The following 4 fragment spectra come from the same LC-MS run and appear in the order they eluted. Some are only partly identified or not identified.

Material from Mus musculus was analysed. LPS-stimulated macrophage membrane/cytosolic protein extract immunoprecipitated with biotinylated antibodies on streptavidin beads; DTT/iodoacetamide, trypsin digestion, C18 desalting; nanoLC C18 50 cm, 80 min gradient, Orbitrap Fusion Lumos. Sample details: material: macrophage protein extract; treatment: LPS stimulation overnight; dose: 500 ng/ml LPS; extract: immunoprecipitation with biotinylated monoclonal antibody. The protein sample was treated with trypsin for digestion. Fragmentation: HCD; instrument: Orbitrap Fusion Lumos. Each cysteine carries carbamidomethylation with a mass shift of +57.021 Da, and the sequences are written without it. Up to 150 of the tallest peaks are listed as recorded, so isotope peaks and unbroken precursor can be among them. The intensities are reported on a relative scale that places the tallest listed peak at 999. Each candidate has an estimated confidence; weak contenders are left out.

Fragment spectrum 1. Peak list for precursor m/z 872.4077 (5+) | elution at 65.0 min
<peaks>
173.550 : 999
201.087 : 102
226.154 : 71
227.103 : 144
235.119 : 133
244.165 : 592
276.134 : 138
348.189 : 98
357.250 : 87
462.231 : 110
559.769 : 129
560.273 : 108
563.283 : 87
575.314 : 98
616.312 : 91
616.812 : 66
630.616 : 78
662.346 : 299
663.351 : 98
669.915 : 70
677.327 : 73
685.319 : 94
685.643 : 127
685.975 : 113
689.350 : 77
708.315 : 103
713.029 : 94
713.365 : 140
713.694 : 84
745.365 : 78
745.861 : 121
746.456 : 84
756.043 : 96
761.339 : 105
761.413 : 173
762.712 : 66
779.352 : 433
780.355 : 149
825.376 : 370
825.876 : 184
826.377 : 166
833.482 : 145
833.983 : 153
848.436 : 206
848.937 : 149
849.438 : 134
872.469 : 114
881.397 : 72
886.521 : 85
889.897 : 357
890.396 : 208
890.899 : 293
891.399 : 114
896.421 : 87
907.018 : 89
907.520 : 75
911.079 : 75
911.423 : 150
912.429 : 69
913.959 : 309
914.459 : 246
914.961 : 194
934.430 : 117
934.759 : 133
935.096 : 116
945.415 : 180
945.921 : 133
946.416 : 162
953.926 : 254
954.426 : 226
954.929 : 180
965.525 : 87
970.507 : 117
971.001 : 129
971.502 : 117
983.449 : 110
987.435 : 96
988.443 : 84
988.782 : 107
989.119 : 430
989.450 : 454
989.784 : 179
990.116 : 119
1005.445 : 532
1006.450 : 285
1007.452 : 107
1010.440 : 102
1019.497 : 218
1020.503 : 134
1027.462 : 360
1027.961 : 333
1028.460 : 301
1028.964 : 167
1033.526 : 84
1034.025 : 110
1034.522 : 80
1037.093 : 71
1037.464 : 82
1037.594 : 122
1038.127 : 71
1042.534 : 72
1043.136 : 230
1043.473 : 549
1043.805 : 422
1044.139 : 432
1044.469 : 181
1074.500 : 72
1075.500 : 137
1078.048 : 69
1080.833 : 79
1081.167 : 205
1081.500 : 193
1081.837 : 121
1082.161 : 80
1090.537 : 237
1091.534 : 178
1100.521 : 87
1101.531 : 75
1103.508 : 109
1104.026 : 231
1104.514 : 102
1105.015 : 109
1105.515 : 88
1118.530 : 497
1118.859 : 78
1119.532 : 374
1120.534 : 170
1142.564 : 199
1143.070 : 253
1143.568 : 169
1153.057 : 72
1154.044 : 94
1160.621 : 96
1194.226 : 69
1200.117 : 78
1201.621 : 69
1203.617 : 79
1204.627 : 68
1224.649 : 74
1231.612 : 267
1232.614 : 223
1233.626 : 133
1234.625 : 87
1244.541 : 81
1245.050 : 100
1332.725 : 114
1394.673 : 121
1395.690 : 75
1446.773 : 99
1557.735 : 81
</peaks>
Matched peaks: 244.165 -> y2 +PK, 357.250 -> y3 +L, 886.521 -> y8, 1201.621 -> y11 +AED, 745.365 -> y13++ +CQ, 825.376 -> y14++ +C, 889.897 -> y15++ +E, 953.926 -> y16++ +Q, 1027.462 -> y17++ +F, 1244.541 -> y21++, 934.430 -> y24+++ +ANK, 1043.136 -> y26+++ +YY, 1080.833 -> y27+++ +L, 235.119 -> b2 +HP, 708.315 -> b5 +YFY, 779.352 -> b6 +A, 1005.445 -> b8 +PE, 1118.530 -> b9 +L, 559.769 -> b9++, 1231.612 -> b10 +L, 616.312 -> b10++, 1394.673 -> b11 +Y, 1557.735 -> b12 +Y, 1103.508 -> b18++, 1153.057 -> b19++ +V, 1010.440 -> b24+++, 226.154 -> y2-H2O, 945.415 -> y16-NH3++, 761.339 -> b6-H2O, 987.435 -> b8-H2O, 1100.521 -> b9-H2O, 1090.537 -> a9, 1203.617 -> a10, 201.087 -> int(AE), 227.103 -> int(PE), 276.134 -> int(FQ), 560.273 -> b9++ 13C, 616.812 -> b10++ 13C, 745.861 -> y13++ 13C, 780.355 -> b6 13C, 825.876 -> y14++ 13C, 826.377 -> y14++ 13C2, 890.396 -> y15++ 13C, 890.899 -> y15++ 13C2, 891.399 -> y15++ 13C3, 934.759 -> y24+++ 13C, 935.096 -> y24+++ 13C2, 945.921 -> y16-NH3++ 13C, 946.416 -> y16-NH3++ 13C2, 954.426 -> y16++ 13C, 954.929 -> y16++ 13C2, 988.443 -> b8-H2O 13C, 1006.450 -> b8 13C, 1007.452 -> b8 13C2, 1027.961 -> y17++ 13C, 1028.460 -> y17++ 13C2, 1028.964 -> y17++ 13C3, 1043.473 -> y26+++ 13C, 1043.805 -> y26+++ 13C2, 1044.139 -> y26+++ 13C3, 1081.167 -> y27+++ 13C, 1081.500 -> y27+++ 13C2, 1081.837 -> y27+++ 13C3, 1091.534 -> a9 13C, 1101.531 -> b9-H2O 13C, 1119.532 -> b9 13C, 1120.534 -> b9 13C2, 1204.627 -> a10 13C, 1232.614 -> b10 13C, 1233.626 -> b10 13C2, 1234.625 -> b10 13C3, 1245.050 -> y21++ 13C
Peptide call: HPYFYAPELLYYANKYN[Deamidated]GVFQECCQAEDKGACLLPK, very likely
Error: +1.4 ppm; Protein: Albumin (ALB, P02769); Protein's organism: Bos taurus; Measured neutral mass: 4357.002 Da; Order not shown by the fragments: H1-P2, Y3-Y5, P7-E8, A13-K15, Y16-G18, A26-D28, K29-L33, P35-K36

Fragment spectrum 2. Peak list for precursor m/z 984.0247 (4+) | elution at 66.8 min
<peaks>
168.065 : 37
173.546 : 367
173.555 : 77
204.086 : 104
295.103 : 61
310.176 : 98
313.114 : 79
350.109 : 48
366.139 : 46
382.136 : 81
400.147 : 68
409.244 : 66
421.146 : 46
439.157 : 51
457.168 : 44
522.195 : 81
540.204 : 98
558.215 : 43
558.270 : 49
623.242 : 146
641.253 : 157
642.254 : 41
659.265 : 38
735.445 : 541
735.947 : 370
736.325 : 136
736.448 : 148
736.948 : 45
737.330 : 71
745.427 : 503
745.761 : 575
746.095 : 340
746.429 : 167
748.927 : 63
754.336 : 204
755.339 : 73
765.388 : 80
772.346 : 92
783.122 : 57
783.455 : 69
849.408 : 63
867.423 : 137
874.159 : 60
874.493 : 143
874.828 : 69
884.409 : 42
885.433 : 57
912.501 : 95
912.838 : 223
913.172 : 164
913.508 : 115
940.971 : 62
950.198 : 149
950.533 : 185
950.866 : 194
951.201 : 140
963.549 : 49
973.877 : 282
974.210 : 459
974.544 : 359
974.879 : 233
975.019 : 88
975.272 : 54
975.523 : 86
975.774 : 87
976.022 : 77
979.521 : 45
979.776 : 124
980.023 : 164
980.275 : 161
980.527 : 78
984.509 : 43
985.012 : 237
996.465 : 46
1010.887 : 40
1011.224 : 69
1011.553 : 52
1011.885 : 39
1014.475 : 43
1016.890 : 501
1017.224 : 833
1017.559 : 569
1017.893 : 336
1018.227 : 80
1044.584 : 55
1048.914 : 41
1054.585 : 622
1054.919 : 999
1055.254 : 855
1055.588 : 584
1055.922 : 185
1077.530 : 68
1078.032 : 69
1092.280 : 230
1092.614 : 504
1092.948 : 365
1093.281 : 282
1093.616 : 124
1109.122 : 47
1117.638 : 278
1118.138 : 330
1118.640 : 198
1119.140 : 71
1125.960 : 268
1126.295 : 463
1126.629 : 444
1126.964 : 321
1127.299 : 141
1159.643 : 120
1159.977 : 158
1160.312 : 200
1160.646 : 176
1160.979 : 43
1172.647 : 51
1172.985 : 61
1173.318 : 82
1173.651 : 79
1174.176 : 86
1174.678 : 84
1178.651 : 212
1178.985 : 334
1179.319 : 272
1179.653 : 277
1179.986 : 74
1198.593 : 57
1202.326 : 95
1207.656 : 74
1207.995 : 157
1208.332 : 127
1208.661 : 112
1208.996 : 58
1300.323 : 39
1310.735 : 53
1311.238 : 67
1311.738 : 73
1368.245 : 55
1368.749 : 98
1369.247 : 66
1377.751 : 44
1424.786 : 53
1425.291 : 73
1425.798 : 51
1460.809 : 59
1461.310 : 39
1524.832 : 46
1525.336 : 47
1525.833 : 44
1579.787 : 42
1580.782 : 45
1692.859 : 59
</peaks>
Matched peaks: 310.176 -> y2 +YK, 409.244 -> y3 +V, 735.445 -> y12++, 1117.638 -> y19++, 745.427 -> y19+++, 1174.176 -> y20++ +L, 783.122 -> y20+++, 1310.735 -> y22++ +CI, 874.159 -> y22+++, 1368.245 -> y23++ +D, 912.501 -> y23+++, 1424.786 -> y24++ +L, 950.198 -> y24+++, 973.877 -> y25+++ +A, 1524.832 -> y26++ +E, 1016.890 -> y26+++, 1054.585 -> y27+++ +L, 1092.280 -> y28+++ +L, 1125.960 -> y29+++ +T, 1159.643 -> y30+++ +T, 1178.651 -> y31+++ +G, 1207.656 -> y32+++ +S, 313.114 -> b4, 400.147 -> b5 +S, 457.168 -> b6 +G, 558.215 -> b7 +T, 659.265 -> b8 +T, 772.346 -> b9 +L, 885.433 -> b10 +L, 1014.475 -> b11 +E, 1198.593 -> b13 +AL, 1109.122 -> y19-NH3++, 295.103 -> b4-H2O, 382.136 -> b5-H2O, 439.157 -> b6-H2O, 540.204 -> b7-H2O, 641.253 -> b8-H2O, 754.336 -> b9-H2O, 867.423 -> b10-H2O, 996.465 -> b11-H2O, 979.521 -> parent-H2O++++, 979.776 -> parent-NH3++++, 642.254 -> b8-H2O 13C, 735.947 -> y12++ 13C, 736.448 -> y12++ 13C2, 736.948 -> y12++ 13C3, 745.761 -> y19+++ 13C, 746.095 -> y19+++ 13C2, 746.429 -> y19+++ 13C3, 755.339 -> b9-H2O 13C, 783.455 -> y20+++ 13C, 874.493 -> y22+++ 13C, 874.828 -> y22+++ 13C2, 912.838 -> y23+++ 13C, 913.172 -> y23+++ 13C2, 913.508 -> y23+++ 13C3, 950.533 -> y24+++ 13C, 950.866 -> y24+++ 13C2, 951.201 -> y24+++ 13C3, 974.210 -> y25+++ 13C, 974.544 -> y25+++ 13C2, 974.879 -> y25+++ 13C3, 980.023 -> parent-NH3++++ 13C, 980.275 -> parent-NH3++++ 13C2, 980.527 -> parent-NH3++++ 13C3, 1017.224 -> y26+++ 13C, 1017.559 -> y26+++ 13C2, 1017.893 -> y26+++ 13C3, 1054.919 -> y27+++ 13C, 1055.254 -> y27+++ 13C2, 1055.588 -> y27+++ 13C3, 1092.614 -> y28+++ 13C, 1092.948 -> y28+++ 13C2, 1093.281 -> y28+++ 13C3, 1118.138 -> y19++ 13C, 1118.640 -> y19++ 13C2, 1119.140 -> y19++ 13C3, 1126.295 -> y29+++ 13C, 1126.629 -> y29+++ 13C2, 1126.964 -> y29+++ 13C3, 1159.977 -> y30+++ 13C, 1160.312 -> y30+++ 13C2, 1160.646 -> y30+++ 13C3, 1174.678 -> y20++ 13C, 1178.985 -> y31+++ 13C, 1179.319 -> y31+++ 13C2, 1179.653 -> y31+++ 13C3, 1207.995 -> y32+++ 13C, 1208.332 -> y32+++ 13C2, 1208.661 -> y32+++ 13C3, 1311.238 -> y22++ 13C, 1311.738 -> y22++ 13C2, 1368.749 -> y23++ 13C, 1369.247 -> y23++ 13C2, 1425.291 -> y24++ 13C, 1425.798 -> y24++ 13C2, 1525.336 -> y26++ 13C, 1525.833 -> y26++ 13C2
Peptide call: D[Dehydrated]GSASGTTLLEALDCILPPTRPTDKPLRLPLQDVYK, toss-up; else DGS[Dehydrated]ASGTTLLEALDCILPPTRPTDKPLRLPLQDVYK, long shot; else DGSAS[Dehydrated]GTTLLEALDCILPPTRPTDKPLRLPLQDVYK, long shot
Protein: Elongation factor 1-alpha 1 (Eef1a1, P10126); Protein's organism: Mus musculus; Measured neutral mass: 3932.070 Da

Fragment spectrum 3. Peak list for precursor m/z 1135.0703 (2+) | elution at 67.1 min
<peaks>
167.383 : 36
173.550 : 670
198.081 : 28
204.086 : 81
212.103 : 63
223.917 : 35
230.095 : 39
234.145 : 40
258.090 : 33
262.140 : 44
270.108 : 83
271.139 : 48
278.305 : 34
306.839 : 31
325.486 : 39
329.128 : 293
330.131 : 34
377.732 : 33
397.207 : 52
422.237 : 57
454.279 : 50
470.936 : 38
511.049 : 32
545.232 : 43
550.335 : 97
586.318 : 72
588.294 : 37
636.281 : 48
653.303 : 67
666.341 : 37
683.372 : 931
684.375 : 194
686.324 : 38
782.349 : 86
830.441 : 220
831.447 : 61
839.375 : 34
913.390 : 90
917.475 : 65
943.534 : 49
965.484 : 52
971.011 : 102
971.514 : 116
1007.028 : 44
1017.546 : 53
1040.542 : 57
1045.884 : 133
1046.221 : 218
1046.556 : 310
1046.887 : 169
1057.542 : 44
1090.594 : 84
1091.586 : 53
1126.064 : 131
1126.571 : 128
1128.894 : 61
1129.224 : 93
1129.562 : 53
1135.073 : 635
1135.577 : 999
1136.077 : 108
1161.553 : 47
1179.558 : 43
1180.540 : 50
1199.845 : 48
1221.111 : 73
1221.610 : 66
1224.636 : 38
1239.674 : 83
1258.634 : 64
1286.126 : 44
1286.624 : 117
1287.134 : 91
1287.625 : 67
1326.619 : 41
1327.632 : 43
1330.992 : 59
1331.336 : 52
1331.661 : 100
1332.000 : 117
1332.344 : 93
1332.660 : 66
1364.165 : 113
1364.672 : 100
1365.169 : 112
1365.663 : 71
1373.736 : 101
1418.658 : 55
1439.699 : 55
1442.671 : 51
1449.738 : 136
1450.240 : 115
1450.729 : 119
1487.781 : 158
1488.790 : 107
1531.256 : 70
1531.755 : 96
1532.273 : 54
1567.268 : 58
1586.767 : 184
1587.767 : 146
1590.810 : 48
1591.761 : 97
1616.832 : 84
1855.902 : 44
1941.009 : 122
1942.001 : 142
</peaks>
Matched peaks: 262.140 -> y2 +KD, 586.318 -> y5 +PNI, 683.372 -> y6 +P, 830.441 -> y7 +F, 943.534 -> y8 +I, 1090.594 -> y9 +F, 1373.736 -> y12 +PSV, 1487.781 -> y14 +GG, 1616.832 -> y15 +E, 1941.009 -> y18 +PNL, 971.011 -> y18++, 258.090 -> b2 +CP, 329.128 -> b3 +A, 653.303 -> b6 +PNL, 782.349 -> b7 +E, 839.375 -> b8 +G, 1179.558 -> b12, 1326.619 -> b13 +F, 1439.699 -> b14 +I, 1586.767 -> b15 +F, 666.341 -> y6-NH3, 636.281 -> b6-NH3, 230.095 -> a2, 1126.064 -> parent-H2O++, 1135.073 -> parent++, 212.103 -> int(PN), 422.237 -> int(PPNI), 550.335 -> int(PPNIK), 330.131 -> b3 13C, 684.375 -> y6 13C, 831.447 -> y7 13C, 971.514 -> y18++ 13C, 1126.571 -> parent-H2O++ 13C, 1135.577 -> parent++ 13C, 1136.077 -> parent++ 13C2, 1327.632 -> b13 13C, 1488.790 -> y14 13C, 1587.767 -> b15 13C, 1942.001 -> y18 13C
Peptide call: CPAPNLEGGPSVFIFPPNIKD, near certain
Error: +0.5 ppm; Measured neutral mass: 2268.126 Da; Order not shown by the fragments: C1-P2, P4-L6, P10-V12, P17-I19, K20-D21

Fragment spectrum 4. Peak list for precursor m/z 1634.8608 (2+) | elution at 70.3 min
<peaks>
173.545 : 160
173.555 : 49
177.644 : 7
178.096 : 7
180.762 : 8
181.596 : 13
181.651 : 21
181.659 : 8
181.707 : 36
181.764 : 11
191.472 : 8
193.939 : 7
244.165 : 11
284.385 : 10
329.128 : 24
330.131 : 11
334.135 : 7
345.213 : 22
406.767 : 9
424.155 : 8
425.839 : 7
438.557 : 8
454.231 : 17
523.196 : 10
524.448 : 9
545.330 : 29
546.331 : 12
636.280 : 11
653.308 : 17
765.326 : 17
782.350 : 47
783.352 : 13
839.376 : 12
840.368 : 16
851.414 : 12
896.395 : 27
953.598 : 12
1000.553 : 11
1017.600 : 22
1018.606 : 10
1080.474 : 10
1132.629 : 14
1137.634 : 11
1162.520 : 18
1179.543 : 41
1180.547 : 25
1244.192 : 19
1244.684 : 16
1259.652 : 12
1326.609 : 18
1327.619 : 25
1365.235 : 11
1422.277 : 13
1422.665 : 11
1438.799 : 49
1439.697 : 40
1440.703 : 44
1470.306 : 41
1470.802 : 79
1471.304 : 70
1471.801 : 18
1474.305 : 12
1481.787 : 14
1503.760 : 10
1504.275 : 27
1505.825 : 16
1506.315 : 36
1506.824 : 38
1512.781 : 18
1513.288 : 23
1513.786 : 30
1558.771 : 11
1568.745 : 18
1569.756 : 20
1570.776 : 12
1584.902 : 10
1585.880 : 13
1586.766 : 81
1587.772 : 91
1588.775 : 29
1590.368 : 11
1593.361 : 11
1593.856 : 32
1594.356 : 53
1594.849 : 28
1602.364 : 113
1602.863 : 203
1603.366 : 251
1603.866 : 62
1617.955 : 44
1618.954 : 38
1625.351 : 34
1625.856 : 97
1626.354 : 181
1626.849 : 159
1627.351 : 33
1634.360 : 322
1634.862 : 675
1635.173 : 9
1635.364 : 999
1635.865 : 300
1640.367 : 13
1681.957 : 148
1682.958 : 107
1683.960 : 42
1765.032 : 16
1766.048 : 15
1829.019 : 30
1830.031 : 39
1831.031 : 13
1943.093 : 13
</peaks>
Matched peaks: 244.165 -> y2 +PK, 345.213 -> y3 +T, 545.330 -> y5 +SL, 1017.600 -> y9, 1132.629 -> y10 +D, 1584.902 -> y14, 1681.957 -> y15 +P, 1829.019 -> y16 +F, 1470.306 -> y27++, 1505.825 -> y28++ +A, 329.128 -> b3 +CPA, 653.308 -> b6 +PNL, 782.350 -> b7 +E, 839.376 -> b8 +G, 896.395 -> b9 +G, 1080.474 -> b11 +PS, 1179.543 -> b12 +V, 1326.609 -> b13 +F, 1439.697 -> b14 +I, 1586.766 -> b15 +F, 1512.781 -> b28++, 953.598 -> y9-CH4SO, 1617.955 -> y15-CH4SO, 1765.032 -> y16-CH4SO, 523.196 -> b5-NH3, 636.280 -> b6-NH3, 765.326 -> b7-NH3, 1162.520 -> b12-NH3, 1422.665 -> b14-NH3, 1568.745 -> b15-H2O, 1504.275 -> b28-NH3++, 1558.771 -> a15, 1602.364 -> parent-CH4SO++, 1625.351 -> parent-H2O++, 1625.856 -> parent-NH3++, 1634.360 -> parent++, 454.231 -> int(PNLE), 330.131 -> b3 13C, 546.331 -> y5 13C, 783.352 -> b7 13C, 1018.606 -> y9 13C, 1180.547 -> b12 13C, 1327.619 -> b13 13C, 1440.703 -> b14 13C, 1470.802 -> y27++ 13C, 1471.304 -> y27++ 13C2, 1471.801 -> y27++ 13C3, 1506.315 -> y28++ 13C, 1506.824 -> y28++ 13C2, 1513.288 -> b28++ 13C, 1513.786 -> b28++ 13C2, 1569.756 -> b15-H2O 13C, 1587.772 -> b15 13C, 1588.775 -> b15 13C2, 1602.863 -> parent-CH4SO++ 13C, 1603.366 -> parent-CH4SO++ 13C2, 1603.866 -> parent-CH4SO++ 13C3, 1618.954 -> y15-CH4SO 13C, 1626.354 -> parent-NH3++ 13C, 1626.849 -> parent-NH3++ 13C2, 1627.351 -> parent-NH3++ 13C3, 1634.862 -> parent++ 13C, 1635.364 -> parent++ 13C2, 1635.865 -> parent++ 13C3, 1682.958 -> y15 13C, 1683.960 -> y15 13C2, 1766.048 -> y16-CH4SO 13C, 1830.031 -> y16 13C, 1831.031 -> y16 13C2
Peptide call: CPAPNLEGGPSVFIFPPNIKDVLM[Oxidation]ISLTPK isolated at M+1, near certain
Measured neutral mass: 3267.707 Da (M+1 peak); Order not shown by the fragments: C1-P2, P4-L6, P10-S11, P17-K20, V22-I25, S26-L27, P29-K30